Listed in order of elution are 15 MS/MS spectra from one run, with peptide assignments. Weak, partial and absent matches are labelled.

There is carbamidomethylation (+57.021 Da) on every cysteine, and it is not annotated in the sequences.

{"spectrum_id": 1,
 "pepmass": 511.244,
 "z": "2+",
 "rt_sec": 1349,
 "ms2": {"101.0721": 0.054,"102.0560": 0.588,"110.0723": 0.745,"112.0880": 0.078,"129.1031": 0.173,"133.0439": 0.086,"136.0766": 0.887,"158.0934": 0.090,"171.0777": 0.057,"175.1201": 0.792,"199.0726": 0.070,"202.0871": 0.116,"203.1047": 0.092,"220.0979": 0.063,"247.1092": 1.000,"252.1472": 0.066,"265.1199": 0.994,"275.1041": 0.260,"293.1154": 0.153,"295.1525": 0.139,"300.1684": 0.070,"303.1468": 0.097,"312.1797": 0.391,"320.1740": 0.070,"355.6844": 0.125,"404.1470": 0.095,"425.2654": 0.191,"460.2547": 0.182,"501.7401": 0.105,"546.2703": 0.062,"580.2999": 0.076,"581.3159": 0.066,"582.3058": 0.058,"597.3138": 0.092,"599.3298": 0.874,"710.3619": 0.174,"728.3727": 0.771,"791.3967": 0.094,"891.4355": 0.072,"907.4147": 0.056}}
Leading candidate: EYESSIHR with an M+1 precursor - highly likely, 90%
Formula: C43H65N13O16
Peaks accounted for: 102.06: a1 | 110.07: imm H | 112.09: imm R-NH3 | 136.08: imm Y | 158.09: y1-NH3 | 175.12: y1 | 265.12: a2 | 275.10: b2-H2O | 293.12: b2 | 295.15: y2-NH3 | 300.17: y5^2 | 312.18: y2 | 355.68: y6-H2O^2 | 404.15: b3-H2O | 425.27: y3 | 501.74: parent-H2O^2 | 581.32: y5-H2O | 582.31: y5-NH3 | 599.33: y5 | 710.36: y6-H2O | 728.37: y6 | 891.44: y7

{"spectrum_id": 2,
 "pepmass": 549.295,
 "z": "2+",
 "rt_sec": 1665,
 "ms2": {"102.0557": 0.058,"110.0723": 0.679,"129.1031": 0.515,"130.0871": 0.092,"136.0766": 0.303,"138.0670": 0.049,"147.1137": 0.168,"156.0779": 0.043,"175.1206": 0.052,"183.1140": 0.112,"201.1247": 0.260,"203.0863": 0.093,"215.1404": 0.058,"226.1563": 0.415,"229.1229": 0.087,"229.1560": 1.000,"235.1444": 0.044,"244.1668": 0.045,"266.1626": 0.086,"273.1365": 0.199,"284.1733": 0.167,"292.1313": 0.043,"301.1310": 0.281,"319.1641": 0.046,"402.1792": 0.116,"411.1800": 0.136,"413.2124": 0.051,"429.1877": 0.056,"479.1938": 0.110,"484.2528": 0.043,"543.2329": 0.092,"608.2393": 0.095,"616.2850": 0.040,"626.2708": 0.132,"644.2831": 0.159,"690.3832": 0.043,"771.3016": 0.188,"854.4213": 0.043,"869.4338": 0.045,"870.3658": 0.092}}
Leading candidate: none found

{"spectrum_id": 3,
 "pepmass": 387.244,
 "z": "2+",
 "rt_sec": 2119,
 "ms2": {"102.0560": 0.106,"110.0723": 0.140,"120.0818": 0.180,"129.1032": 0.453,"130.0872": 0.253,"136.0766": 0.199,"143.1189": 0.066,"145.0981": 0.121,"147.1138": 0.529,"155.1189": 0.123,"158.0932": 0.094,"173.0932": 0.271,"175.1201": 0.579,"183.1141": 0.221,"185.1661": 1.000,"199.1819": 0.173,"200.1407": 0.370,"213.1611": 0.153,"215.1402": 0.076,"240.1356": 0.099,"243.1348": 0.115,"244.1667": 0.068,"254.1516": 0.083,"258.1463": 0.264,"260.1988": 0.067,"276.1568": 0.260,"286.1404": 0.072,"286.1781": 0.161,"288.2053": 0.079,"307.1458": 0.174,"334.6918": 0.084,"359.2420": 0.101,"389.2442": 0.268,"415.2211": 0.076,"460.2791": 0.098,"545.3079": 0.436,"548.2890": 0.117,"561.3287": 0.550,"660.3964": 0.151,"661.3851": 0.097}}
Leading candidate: LVTALEK - highly likely, 95%
Formula: C35H64N8O11 | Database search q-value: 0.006
Peaks accounted for: 102.06: imm E | 129.10: y1-H2O | 130.09: y1-NH3 | 145.10: int(TA-CO) | 147.11: y1 | 173.09: int(TA) | 185.17: a2 | 213.16: b2 | 215.14: int(LE-CO) | 243.13: int(LE) | 258.15: y2-H2O | 276.16: y2 | 286.18: int(TAL) | 389.24: y3 | 415.22: int(TALE) | 460.28: y4 | 561.33: y5 | 660.40: y6

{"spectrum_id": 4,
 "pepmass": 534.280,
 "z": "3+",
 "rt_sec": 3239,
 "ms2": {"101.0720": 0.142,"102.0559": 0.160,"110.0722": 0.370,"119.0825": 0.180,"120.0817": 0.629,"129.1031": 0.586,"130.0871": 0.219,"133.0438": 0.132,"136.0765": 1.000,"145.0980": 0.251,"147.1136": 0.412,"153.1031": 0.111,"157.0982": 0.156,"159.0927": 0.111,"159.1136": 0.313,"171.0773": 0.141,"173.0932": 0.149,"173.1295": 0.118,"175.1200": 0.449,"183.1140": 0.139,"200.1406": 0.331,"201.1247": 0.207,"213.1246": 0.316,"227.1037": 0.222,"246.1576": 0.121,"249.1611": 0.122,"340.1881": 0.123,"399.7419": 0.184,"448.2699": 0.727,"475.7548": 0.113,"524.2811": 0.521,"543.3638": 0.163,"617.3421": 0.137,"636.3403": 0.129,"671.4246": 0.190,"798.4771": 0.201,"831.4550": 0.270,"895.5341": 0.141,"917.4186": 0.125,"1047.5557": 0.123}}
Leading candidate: no reliable match

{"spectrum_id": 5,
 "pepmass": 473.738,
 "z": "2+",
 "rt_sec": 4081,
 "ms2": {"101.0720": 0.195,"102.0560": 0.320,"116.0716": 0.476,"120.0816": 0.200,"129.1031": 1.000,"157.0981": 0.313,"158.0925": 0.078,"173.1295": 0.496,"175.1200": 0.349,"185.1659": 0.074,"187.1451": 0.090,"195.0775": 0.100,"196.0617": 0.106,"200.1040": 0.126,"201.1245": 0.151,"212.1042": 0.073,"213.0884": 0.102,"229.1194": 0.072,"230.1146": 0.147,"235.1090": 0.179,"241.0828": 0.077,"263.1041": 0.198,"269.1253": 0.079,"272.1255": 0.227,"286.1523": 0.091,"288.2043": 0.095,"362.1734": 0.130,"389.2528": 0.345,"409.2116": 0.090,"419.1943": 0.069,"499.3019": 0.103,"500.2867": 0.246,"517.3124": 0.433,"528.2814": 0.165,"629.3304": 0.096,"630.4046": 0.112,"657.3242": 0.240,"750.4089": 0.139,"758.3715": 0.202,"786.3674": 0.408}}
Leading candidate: GVDFVAQNP - more likely than not, 80%
Peaks accounted for: 101.07: imm Q | 116.07: y1 | 120.08: imm F | 129.10: a2 | 157.10: b2 | 212.10: y2-H2O | 213.09: y2-NH3 | 230.11: y2 | 272.13: b3 | 362.17: int(VDF) | 419.19: b4 | 528.28: y5

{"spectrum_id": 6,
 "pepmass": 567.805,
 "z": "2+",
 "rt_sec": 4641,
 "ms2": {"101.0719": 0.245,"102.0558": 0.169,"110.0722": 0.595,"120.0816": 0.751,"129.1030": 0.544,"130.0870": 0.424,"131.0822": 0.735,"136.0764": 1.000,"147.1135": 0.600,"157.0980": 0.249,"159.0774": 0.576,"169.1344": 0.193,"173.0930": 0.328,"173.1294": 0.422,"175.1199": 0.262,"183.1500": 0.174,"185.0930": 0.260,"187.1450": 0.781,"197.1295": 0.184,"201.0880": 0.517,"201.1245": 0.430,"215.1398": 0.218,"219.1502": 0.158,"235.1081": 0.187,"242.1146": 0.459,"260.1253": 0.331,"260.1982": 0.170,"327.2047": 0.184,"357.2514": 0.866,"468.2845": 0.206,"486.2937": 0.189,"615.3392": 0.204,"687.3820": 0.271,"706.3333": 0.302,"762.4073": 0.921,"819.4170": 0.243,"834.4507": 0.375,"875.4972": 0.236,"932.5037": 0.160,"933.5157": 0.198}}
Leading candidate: SATIFEEPLK - highly likely, 90%
Formula: C52H83N11O17 | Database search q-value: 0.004
Peaks accounted for: 102.06: imm E | 120.08: imm F | 129.10: y1-H2O | 130.09: y1-NH3 | 131.08: a2 | 147.11: y1 | 159.08: b2 | 173.09: int(AT) | 187.15: int(TI-CO) | 197.13: int(TI-H2O) | 215.14: int(TI) | 242.11: b3-H2O | 260.13: b3 | 260.20: y2 | 357.25: y3 | 468.28: y4-H2O | 486.29: y4 | 615.34: y5 | 762.41: y6 | 875.50: y7

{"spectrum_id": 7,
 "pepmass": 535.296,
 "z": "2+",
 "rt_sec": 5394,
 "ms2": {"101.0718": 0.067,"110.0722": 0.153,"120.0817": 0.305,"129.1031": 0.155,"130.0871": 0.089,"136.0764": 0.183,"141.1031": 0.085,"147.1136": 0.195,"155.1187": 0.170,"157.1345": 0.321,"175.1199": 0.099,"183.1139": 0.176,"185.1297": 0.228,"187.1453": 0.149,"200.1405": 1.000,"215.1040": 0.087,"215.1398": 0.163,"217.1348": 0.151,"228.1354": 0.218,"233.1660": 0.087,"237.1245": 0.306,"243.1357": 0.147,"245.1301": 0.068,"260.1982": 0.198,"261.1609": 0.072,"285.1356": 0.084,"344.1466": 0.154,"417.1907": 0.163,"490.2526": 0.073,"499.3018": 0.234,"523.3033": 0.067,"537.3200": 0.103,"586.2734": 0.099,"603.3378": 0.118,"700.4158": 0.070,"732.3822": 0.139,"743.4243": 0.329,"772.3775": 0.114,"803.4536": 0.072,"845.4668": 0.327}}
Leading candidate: no peptide assigned

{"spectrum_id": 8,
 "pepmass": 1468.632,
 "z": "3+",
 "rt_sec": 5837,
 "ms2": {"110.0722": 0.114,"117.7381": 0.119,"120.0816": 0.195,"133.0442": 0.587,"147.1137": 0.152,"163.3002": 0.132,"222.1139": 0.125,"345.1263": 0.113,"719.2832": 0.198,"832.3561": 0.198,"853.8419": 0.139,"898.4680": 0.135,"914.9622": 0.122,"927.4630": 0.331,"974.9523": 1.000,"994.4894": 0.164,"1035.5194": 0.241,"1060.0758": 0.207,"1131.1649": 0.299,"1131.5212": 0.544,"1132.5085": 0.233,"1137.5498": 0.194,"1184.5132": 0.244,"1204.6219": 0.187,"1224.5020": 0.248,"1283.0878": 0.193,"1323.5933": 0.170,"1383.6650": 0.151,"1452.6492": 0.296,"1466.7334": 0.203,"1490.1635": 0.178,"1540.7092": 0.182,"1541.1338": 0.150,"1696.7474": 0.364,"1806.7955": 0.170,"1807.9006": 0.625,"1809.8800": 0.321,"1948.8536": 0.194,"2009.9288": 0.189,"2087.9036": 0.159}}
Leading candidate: none found

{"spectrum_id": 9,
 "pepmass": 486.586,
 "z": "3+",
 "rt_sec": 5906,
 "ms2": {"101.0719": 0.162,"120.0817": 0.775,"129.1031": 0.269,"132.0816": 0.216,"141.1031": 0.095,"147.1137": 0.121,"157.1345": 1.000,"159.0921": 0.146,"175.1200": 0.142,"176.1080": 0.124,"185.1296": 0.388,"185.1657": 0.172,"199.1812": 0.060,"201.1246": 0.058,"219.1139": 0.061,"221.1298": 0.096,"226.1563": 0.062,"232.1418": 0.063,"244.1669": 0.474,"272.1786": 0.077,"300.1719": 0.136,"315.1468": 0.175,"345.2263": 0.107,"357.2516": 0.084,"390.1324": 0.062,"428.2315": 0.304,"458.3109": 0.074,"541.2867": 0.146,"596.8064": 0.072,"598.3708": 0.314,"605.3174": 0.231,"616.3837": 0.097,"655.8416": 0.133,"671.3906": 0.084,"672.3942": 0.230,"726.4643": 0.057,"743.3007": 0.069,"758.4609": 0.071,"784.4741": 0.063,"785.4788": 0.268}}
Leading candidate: unknown

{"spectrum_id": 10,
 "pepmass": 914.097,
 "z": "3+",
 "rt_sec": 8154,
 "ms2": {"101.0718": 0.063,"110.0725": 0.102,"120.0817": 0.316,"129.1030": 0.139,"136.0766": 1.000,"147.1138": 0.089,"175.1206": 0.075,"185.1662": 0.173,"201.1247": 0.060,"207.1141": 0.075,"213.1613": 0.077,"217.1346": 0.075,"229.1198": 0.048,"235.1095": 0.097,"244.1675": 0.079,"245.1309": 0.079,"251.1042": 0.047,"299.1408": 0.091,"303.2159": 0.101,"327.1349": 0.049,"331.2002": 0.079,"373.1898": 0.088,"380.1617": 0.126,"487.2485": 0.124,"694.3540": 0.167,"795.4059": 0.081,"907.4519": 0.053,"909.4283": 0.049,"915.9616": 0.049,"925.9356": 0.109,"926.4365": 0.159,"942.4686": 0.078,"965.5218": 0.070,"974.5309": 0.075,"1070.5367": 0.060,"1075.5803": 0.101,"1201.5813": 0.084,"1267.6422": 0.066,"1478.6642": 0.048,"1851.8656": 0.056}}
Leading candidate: no confident match

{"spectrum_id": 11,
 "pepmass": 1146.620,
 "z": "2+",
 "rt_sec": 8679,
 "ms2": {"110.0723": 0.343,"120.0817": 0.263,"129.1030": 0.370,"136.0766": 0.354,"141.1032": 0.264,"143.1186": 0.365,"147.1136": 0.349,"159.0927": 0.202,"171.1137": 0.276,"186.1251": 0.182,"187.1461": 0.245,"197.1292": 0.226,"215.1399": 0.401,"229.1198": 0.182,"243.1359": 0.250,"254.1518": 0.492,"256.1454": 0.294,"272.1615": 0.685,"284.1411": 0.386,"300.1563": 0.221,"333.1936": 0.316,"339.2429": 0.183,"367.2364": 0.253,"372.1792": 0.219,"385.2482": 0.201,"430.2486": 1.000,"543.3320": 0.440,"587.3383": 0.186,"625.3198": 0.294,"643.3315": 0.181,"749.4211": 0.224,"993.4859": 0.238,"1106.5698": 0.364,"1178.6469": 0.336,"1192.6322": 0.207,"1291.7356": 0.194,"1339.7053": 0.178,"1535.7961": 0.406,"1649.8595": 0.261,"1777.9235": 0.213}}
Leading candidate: no confident match

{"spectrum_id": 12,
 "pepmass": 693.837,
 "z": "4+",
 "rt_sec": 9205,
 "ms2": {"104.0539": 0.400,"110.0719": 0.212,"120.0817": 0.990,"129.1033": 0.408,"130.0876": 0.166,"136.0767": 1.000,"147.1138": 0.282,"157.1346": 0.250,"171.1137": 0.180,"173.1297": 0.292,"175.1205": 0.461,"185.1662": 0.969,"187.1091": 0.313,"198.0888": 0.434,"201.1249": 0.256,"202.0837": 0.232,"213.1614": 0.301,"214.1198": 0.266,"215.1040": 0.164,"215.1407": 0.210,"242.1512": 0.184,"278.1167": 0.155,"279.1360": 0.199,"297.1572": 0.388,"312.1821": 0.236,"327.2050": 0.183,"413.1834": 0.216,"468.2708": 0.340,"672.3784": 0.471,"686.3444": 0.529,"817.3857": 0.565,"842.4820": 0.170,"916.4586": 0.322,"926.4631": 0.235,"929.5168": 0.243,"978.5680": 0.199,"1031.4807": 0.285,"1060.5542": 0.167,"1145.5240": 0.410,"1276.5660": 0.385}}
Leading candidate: none found

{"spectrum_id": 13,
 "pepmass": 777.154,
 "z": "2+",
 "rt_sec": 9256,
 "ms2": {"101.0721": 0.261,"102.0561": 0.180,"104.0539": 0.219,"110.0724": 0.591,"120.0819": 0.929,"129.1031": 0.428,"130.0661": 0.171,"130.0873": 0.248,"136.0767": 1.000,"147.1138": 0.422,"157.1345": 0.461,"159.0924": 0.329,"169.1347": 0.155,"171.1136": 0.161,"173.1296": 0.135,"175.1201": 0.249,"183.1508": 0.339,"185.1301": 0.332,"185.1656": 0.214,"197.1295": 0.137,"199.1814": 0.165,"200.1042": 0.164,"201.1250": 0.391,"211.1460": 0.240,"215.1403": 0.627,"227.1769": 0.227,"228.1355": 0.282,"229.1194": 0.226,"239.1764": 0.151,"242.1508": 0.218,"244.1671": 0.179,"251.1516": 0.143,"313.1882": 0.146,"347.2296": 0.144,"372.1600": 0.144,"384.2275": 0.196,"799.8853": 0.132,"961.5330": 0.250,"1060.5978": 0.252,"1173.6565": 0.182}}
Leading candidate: not identified

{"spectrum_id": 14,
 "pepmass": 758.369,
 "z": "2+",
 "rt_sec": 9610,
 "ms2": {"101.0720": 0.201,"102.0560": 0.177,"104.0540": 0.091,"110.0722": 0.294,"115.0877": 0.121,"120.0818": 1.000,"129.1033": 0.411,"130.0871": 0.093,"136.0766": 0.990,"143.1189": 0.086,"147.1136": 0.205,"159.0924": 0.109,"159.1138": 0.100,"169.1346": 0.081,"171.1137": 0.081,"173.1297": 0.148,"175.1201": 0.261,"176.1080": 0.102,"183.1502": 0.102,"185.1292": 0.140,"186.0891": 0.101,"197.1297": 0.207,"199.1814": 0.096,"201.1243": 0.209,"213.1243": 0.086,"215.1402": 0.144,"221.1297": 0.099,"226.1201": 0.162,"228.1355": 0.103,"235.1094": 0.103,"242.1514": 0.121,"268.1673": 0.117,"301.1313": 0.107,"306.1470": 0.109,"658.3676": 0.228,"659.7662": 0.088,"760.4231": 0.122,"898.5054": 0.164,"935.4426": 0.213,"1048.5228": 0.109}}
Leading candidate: not identified

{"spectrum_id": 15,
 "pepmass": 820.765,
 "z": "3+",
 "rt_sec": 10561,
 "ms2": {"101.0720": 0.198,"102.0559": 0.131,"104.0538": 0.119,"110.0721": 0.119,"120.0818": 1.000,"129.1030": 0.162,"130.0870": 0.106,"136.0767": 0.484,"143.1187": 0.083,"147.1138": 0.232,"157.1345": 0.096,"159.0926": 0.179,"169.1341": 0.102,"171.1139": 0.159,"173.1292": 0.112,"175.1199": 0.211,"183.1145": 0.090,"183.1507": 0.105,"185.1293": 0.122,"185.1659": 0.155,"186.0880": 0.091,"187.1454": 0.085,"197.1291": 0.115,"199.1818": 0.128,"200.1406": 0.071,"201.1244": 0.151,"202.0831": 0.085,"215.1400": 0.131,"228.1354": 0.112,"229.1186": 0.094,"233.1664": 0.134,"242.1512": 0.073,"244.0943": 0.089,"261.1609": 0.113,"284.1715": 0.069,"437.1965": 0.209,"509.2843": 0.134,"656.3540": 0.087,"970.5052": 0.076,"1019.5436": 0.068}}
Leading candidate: unknown

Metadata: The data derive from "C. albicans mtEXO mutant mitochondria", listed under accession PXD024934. Sample origin: Candida albicans. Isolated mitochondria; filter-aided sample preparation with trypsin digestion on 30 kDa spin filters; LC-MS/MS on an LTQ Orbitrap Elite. Sample conditions: material: isolated mitochondria; extract: FASP trypsin digest. The protease used was trypsin. Tandem mass spectra were obtained on LTQ Orbitrap Elite by means of HCD fragmentation.